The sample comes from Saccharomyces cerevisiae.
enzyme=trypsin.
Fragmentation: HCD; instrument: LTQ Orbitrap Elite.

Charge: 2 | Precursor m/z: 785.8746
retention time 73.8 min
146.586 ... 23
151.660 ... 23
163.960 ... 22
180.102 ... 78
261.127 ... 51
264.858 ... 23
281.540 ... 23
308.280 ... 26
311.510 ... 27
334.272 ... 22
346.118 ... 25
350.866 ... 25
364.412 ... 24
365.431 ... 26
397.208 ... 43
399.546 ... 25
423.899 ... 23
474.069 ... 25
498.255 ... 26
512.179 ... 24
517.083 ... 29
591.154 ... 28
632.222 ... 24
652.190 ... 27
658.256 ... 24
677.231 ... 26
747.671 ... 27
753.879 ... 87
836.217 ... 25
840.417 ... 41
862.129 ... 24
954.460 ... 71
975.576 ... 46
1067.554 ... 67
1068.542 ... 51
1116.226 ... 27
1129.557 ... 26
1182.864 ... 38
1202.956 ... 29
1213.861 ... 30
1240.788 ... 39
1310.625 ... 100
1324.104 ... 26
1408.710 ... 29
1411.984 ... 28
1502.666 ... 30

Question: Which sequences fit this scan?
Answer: IM[+15.9949]DQLNNK[+100.0160]TYSK
ID confidence: almost certain, 99%

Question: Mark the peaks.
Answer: 1310.625 y10, 753.879 precursor-CH4SO(2+), 954.460 y7, 1067.554 y8, 261.127 b2, 397.208 y3, 840.417 y6, 498.255 y4